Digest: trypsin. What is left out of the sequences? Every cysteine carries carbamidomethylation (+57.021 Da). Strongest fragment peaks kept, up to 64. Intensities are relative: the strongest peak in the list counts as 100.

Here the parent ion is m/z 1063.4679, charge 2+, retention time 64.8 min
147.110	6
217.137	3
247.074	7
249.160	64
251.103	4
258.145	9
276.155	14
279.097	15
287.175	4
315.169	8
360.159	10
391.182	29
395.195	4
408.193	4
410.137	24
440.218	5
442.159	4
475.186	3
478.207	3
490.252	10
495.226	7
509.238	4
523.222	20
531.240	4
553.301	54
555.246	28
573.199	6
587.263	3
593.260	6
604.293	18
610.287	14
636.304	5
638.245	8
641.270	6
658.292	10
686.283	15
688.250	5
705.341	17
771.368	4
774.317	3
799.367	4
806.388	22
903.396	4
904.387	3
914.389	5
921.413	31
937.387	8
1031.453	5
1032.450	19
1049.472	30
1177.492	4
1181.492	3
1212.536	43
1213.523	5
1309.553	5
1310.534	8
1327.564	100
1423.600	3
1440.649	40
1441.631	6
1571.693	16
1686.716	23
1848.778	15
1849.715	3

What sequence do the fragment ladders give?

Precursor: m/z 1063.4679; charge: 2+; neutral mass: 2124.921 Da.

y ions read from the C-terminal end; the starting point is water plus a proton (19.018):
y1 147.110: +128.092 = K
y2 276.155: +129.045 = E
y3 391.182: +115.027 = D
y4 490.252: +99.070 = V
y5 604.293: +114.041 = N
y6 705.341: +101.048 = T
y7 806.388: +101.047 = T
y8 921.413: +115.025 = D
y9 1049.472: +128.059 = Q
y10 1212.536: +163.064 = Y
y11 1327.564: +115.028 = D
y12 1440.649: +113.085 = L/I
y13 1571.693: +131.044 = M
y14 1686.716: +115.023 = D
Delta (MH+ - last y): 439.21 = a stretch that the mass alone does not identify

Reading from the N-terminal end, the b series starts at a proton (1.007):
b(n) 440.218: +439.211 = a stretch that the mass alone does not identify
b(n) 555.246: +115.028 = D
b(n) 686.283: +131.037 = M
b(n) 799.367: +113.084 = L/I
b(n) 914.389: +115.022 = D

Putting the steps together: [439.211]DMLDYQDTTNVDEK. This is not a full sequence. Mass does not tell L from I, so L stands for either.

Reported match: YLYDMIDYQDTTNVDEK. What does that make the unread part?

439.211 Da is YLY, whose residues add up to 439.211.
The peptide's calculated mass is 2124.920 Da.

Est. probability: 99%
Ion assignments:
147.11: y1
276.16: y2
391.18: y3
490.25: y4
604.29: y5
705.34: y6
806.39: y7
921.41: y8
1049.47: y9
1212.54: y10
1327.56: y11
1440.65: y12
1571.69: y13
1686.72: y14
440.22: b3
555.25: b4
686.28: b5
799.37: b6
914.39: b7
258.15: y2-H2O
587.26: y5-NH3
903.40: y8-H2O
904.39: y8-NH3
1031.45: y9-H2O
1032.45: y9-NH3
1309.55: y11-H2O
1310.53: y11-NH3
249.16: a2
658.29: a5
247.07: internal DM
251.10: internal YD-CO
279.10: internal YD
315.17: internal TNV
360.16: internal DMI
410.14: internal YDM
475.19: internal DMID
523.22: internal LYDM